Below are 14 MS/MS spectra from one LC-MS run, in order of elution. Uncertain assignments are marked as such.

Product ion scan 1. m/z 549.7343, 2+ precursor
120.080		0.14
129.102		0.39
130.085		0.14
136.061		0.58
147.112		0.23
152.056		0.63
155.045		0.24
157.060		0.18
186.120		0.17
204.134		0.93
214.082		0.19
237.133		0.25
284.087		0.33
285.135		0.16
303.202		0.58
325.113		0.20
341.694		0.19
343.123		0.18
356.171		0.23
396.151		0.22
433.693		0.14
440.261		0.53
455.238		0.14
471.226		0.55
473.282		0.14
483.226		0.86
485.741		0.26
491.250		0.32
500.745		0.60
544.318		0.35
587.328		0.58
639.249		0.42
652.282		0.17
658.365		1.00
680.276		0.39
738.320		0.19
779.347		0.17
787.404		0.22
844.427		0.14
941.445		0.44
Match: SS[Phospho]GEAFHVGK [low]; else S[Phospho]SGEAFHVGK [very low]
Protein: Alpha-2-HS-glycoprotein (AHSG, P12763)
Position in protein: 324-333
Measured neutral mass: 1097.454 Da
Assigned peaks (top candidate): 658.365: y6 | 204.134: y2 | 500.745: p-H3PO4 2+ | 587.328: y5 | 303.202: y3 | 440.261: y4 | 129.102: y1-H2O | 237.133: internal-HV | 147.112: y1 | 356.171: internal-AFH | 787.404: y7 | 214.082: b3-H3PO4 | 157.060: b2-H3PO4 | 343.123: b4-H3PO4 | 285.135: internal-FH | 844.427: y8 | 120.080: imm. F | 455.238: internal-AFHV | 130.085: y1-NH3

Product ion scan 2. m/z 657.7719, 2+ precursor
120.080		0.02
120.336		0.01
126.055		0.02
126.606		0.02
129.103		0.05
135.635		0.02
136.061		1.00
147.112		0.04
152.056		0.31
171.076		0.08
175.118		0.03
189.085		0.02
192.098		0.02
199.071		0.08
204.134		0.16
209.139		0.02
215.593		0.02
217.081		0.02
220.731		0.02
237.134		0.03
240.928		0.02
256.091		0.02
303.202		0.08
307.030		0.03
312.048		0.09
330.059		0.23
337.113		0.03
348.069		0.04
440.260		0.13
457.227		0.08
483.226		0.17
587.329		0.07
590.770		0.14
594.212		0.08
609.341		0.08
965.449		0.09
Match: ESSS[Phospho]GEAFHVGK [fairly high]; else ESS[Phospho]SGEAFHVGK [very low]
Mods: phosphorylation on S4
Share of listed intensity explained: 23%
Protein: Alpha-2-HS-glycoprotein (AHSG, P12763)
Position in protein: 322-333
Measured neutral mass: 1313.529 Da
Stretches of unproven order: E1-S2, S3-A7
Assigned peaks (top candidate): 204.134: y2 | 440.260: y4 | 457.227: y9-H3PO4 2+ | 199.071: b2-H2O | 303.202: y3 | 587.329: y5 | 129.103: y1-H2O | 147.112: y1 | 120.080: imm. F | 217.081: b2 | 189.085: a2

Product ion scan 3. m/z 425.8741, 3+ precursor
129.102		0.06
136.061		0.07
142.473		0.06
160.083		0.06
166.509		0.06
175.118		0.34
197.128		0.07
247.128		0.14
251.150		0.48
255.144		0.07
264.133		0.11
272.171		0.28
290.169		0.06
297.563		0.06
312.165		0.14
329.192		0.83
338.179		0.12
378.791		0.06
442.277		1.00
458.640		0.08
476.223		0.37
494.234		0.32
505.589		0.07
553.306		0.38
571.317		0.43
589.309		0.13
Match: LHSS[Phospho]SLELGPR [low]; else LHSSS[Phospho]LELGPR [very low]; else LHS[Phospho]SSLELGPR [very low]
Protein: Cerebellar degeneration-related protein 2-like (CDR2L, Q86X02)
Position in protein: 176-186
Measured neutral mass: 1274.600 Da
Assigned peaks (top candidate): 442.277: y4 | 329.192: y3 | 251.150: b2 | 571.317: y5 | 553.306: y5-H2O | 175.118: y1 | 494.234: b5-H3PO4 | 272.171: y2 | 312.165: y3-NH3 | 338.179: b3 | 255.144: y2-NH3

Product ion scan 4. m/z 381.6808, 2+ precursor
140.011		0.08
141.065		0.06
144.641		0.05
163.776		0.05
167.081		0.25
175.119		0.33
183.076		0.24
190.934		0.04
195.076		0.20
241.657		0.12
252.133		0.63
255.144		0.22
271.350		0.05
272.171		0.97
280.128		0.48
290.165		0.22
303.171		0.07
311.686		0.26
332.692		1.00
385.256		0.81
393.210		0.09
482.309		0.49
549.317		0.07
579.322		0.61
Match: not identified
Measured neutral mass: 761.347 Da

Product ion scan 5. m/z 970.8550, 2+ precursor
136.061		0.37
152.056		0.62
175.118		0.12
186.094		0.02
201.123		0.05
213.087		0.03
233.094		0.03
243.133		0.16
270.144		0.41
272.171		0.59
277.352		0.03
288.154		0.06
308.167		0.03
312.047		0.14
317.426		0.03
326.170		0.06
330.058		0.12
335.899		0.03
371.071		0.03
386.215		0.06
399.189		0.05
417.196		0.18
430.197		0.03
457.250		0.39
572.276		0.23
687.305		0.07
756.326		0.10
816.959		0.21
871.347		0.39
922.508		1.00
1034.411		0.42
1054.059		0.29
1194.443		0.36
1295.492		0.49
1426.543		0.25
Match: SSLEMTC[Carbamidomethyl]YDS[Phospho]DDANPR [high]
Mods: carbamidomethylation on C7 and phosphorylation on S10
Share of listed intensity explained: 59%
Protein: Neuron navigator 1 (NAV1, Q8NEY1)
Position in protein: 287-302
Measured neutral mass: 1939.695 Da
Stretches of unproven order: S1-L3, M5-S10
Assigned peaks: 272.171: y2 | 1295.492: y11-H3PO4 | 1034.411: y9-H3PO4 | 270.144: b3-H2O | 871.347: y8-H3PO4 | 457.250: y4 | 1194.443: y10-H3PO4 | 1426.543: y12-H3PO4 | 572.276: y5 | 417.196: b4 | 243.133: internal-LE | 175.118: y1 | 756.326: y7-H3PO4 | 687.305: y6 | 386.215: y3 | 288.154: b3 | 201.123: internal-SL | 399.189: b4-H2O | 233.094: internal-MT

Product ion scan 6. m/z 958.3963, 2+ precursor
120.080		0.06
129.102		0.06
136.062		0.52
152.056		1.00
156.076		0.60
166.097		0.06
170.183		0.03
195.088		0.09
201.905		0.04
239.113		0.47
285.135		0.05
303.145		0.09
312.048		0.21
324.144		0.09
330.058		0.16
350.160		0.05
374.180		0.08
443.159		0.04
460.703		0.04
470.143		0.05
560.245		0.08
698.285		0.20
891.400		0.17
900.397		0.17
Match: HTFS[Phospho]GVASVESSSGEAFH [very low]; else HTFSGVAS[Phospho]VESSSGEAFH [very low]; else HTFSGVASVESSS[Phospho]GEAFH [very low]; else HTFSGVASVES[Phospho]SSGEAFH [very low]
Measured neutral mass: 1914.778 Da
Assigned peaks (top candidate): 156.076: y1 | 239.113: b2 | 698.285: b14-H2O 2+ | 303.145: y2 | 560.245: y5 | 374.180: y3 | 120.080: imm. F | 285.135: y2-H2O

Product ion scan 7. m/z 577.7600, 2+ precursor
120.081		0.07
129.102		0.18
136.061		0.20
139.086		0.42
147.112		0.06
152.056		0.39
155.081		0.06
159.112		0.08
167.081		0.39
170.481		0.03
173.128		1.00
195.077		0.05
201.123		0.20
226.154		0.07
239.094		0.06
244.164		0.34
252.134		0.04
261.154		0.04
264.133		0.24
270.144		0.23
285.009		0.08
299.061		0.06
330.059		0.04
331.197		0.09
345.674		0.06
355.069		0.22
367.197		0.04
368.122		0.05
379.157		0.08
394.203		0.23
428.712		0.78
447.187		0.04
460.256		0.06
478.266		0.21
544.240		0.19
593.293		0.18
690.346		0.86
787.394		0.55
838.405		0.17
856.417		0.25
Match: SIS[Phospho]PPDFSPK [high]
Mods: phosphorylation on S3
Share of listed intensity explained: 68%
Protein: Microtubule-associated protein 1B (MAP1B, P46821)
Position in protein: 1618-1627
Measured neutral mass: 1153.505 Da
Stretches of unproven order: S1-I2
Assigned peaks: 173.128: a2 | 690.346: y6 | 428.712: y8-H3PO4 2+ | 787.394: y7 | 244.164: y2 | 856.417: y8-H3PO4 | 270.144: b3-H3PO4 | 394.203: y7 2+ | 478.266: y4 | 201.123: b2 | 544.240: internal-PPDFS | 593.293: y5 | 129.102: y1-H2O | 331.197: y3 | 226.154: y2-H2O | 120.081: imm. F | 460.256: y4-H2O | 147.112: y1 | 345.674: y6 2+ | 368.122: b3 | 447.187: internal-PDFS | 367.197: b4-H3PO4

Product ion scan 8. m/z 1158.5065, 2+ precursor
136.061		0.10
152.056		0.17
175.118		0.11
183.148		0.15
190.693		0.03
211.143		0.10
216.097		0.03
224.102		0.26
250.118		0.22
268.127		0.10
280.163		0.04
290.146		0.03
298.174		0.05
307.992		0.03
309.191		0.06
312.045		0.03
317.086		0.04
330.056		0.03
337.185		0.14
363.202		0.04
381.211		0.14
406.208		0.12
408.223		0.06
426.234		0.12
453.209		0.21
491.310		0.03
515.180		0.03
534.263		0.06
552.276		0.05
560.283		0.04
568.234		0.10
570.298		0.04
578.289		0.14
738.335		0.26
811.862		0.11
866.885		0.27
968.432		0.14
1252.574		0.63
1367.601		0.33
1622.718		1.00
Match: S[Phospho]TPLSQPSAN[Deamidated]GVQTEGLDYDR [fairly high]
Mods: phosphorylation on S1 and deamidation on N10
Share of listed intensity explained: 70%
Protein: Protein enabled homolog (ENAH, Q8N8S7)
Position in protein: 537-557
Measured neutral mass: 2314.998 Da
Stretches of unproven order: S1-Q6, P7-A9, G11-Q13, T14-E15, G16-L17
Assigned peaks: 1622.718: y15 | 1252.574: y11 | 1367.601: y12 | 866.885: y16-H2O 2+ | 738.335: y6 | 453.209: y3 | 183.148: internal-PL-CO | 968.432: y8 | 381.211: b4-H3PO4 | 426.234: internal-PLSQ | 175.118: y1 | 811.862: y15 2+ | 568.234: y4 | 211.143: internal-PL | 268.127: b3-H3PO4 | 298.174: internal-PLS | 280.163: internal-PLS-H2O | 216.097: internal-SQ | 290.146: y2

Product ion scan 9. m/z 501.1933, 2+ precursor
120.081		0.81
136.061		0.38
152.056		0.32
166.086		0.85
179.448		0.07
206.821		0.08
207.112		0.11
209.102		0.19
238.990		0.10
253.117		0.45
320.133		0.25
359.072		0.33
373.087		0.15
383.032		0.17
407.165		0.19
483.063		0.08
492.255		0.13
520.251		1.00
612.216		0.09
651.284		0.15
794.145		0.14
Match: HAES[Phospho]IMSF [high]
Mods: phosphorylation on S4
Share of listed intensity explained: 64%
Protein: Cdc42 effector protein 4 (CDC42EP4, Q9H3Q1)
Position in protein: 202-209
Measured neutral mass: 1000.372 Da
Stretches of unproven order: H1-A2, E3-M6
Assigned peaks: 520.251: b5-H3PO4 | 166.086: y1 | 120.081: imm. F | 253.117: y2 | 320.133: b3-H2O | 407.165: b4-H3PO4 | 209.102: b2 | 651.284: b6-H3PO4

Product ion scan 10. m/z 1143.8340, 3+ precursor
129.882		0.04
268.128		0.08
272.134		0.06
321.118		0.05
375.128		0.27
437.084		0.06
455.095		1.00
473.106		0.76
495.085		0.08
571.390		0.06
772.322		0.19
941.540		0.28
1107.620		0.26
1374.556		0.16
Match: RDPSSNDIN[Deamidated]GGMEPT[Phospho]PS[Phospho]TVSTPSPSADLLGLR [low]
Measured neutral mass: 3428.480 Da
Assigned peaks: 941.540: y9 | 1107.620: y11-H2O | 772.322: b7 | 1374.556: b13 | 571.390: y5 | 272.134: b2

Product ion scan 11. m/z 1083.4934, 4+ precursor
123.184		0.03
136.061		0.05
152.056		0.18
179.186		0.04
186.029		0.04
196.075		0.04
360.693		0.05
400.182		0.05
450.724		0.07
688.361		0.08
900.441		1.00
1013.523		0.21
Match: DSQQTLINIPSLNDSDSEIEDISEIESNRSFS[Phospho]PEERR with an M+1 precursor [very low]; else DSQQTLINIPS[Phospho]LN[Deamidated]DSDSEIEDISEIESNRSFSPEERR [very low]; else DSQQTLINIPS[Phospho]LNDSDSEIEDISEIESN[Deamidated]RSFSPEERR [very low]
Measured neutral mass: 4329.944 Da (M+1 peak)
Assigned peaks (top candidate): 900.441: b8 | 1013.523: b9

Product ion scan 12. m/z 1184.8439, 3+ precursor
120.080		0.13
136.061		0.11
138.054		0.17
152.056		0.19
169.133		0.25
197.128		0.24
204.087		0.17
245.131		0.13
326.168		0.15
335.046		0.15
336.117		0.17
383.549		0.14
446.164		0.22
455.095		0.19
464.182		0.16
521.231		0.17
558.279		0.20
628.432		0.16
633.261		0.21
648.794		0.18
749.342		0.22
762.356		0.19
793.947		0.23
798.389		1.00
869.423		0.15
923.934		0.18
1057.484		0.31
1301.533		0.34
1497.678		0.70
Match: LERS[Phospho]PVDESGDEVQYGDVPVEN[Deamidated]GMAPFFEMK [fairly high]
Mods: phosphorylation on S4 and deamidation on N22
Share of listed intensity explained: 59%
Protein: Palladin (PALLD, Q8WX93)
Position in protein: 976-1006
Measured neutral mass: 3551.510 Da
Stretches of unproven order: L1-V6, D7-D11, E12-V18, P19-N22, G23-M24, P26-K31
Assigned peaks: 798.389: y6 | 1497.678: y13 | 1057.484: y9 | 169.133: internal-PV-CO | 197.128: internal-PV | 749.342: y13 2+ | 633.261: b11 2+ | 762.356: b6 | 648.794: b12-H3PO4 2+ | 336.117: internal-YGD | 464.182: internal-QYGD | 869.423: y7 | 245.131: internal-PF | 120.080: imm. F

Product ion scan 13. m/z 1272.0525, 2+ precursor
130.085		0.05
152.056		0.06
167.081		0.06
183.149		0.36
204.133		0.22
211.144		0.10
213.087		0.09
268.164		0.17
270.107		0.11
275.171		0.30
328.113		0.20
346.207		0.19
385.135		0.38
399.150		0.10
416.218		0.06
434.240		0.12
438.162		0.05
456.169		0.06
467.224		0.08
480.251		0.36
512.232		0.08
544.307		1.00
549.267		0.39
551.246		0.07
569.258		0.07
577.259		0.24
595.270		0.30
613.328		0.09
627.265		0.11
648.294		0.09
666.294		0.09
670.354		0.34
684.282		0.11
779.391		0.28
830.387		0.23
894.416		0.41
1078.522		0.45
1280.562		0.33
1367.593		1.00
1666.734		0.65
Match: PIGPDDAIDALSSDFTC[Carbamidomethyl]GS[Phospho]PTAAGK [high]
Mods: carbamidomethylation on C17 and phosphorylation on S19
Share of listed intensity explained: 78%
Protein: Calpastatin (CAST, P20810)
Position in protein: 225-249
Measured neutral mass: 2542.090 Da
Stretches of unproven order: P1-I2, P4-D6, A7-I8, A10-S19, P20-T21, G24-K25
Assigned peaks: 1367.593: y14-H3PO4 | 544.307: y6 | 1666.734: y17-H3PO4 | 894.416: b9 | 385.135: internal-GPDD | 183.149: a2 | 670.354: y8-H3PO4 | 1280.562: y13-H3PO4 | 275.171: y3 | 595.270: b6 | 779.391: b8 | 577.259: b6-H2O | 830.387: y9-H3PO4 | 204.133: y2 | 328.113: internal-PDD | 346.207: y4 | 268.164: b3 | 627.265: internal-PDDAID | 270.107: internal-GPD | 399.150: internal-PDDA | 211.144: b2 | 213.087: internal-PD | 613.328: y7-H3PO4 | 648.294: b7-H2O | 512.232: internal-PDDAI | 130.085: y1-NH3

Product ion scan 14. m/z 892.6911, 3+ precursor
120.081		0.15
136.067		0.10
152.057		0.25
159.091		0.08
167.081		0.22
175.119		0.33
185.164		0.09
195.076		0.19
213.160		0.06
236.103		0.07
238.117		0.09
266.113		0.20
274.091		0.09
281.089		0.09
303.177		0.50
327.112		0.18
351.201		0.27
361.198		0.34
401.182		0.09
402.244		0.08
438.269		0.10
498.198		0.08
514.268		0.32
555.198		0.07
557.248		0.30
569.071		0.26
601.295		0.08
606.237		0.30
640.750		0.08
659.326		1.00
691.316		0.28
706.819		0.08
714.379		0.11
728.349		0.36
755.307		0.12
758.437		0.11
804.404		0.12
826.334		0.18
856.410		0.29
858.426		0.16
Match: LS[Phospho]PAYSLGSLTGAS[Phospho]PC[Carbamidomethyl]QS[Phospho]PC[Carbamidomethyl]VQR [fairly high]
Mods: phosphorylation on S2, phosphorylation on S14, carbamidomethylation on C16, phosphorylation on S18 and carbamidomethylation on C20
Share of listed intensity explained: 56%
Protein: Pleckstrin homology-like domain family B member 1 (PHLDB1, Q86UU1)
Position in protein: 538-560
Measured neutral mass: 2675.051 Da
Stretches of unproven order: L1-S2, P3-S14, P15-S18, P19-C20
Assigned peaks: 659.326: y5 | 303.177: y2 | 728.349: y6-H3PO4 | 175.119: y1 | 514.268: b5-H3PO4 | 557.248: y9-H3PO4 2+ | 606.237: y9 2+ | 856.410: y7-H3PO4 | 351.201: b4-H3PO4 | 858.426: b9-H3PO4 | 755.307: y13-H3PO4 2+ | 714.379: b7-H3PO4 | 281.089: b2 | 640.750: y10-H3PO4 2+ | 402.244: y3 | 601.295: b6-H3PO4

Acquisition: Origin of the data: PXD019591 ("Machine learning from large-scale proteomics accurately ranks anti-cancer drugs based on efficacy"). Source species: Homo sapiens. Recorded for this sample: material: cancer cell line. Digest: trypsin. The mass spectrometer used for acquisition was Q Exactive Plus.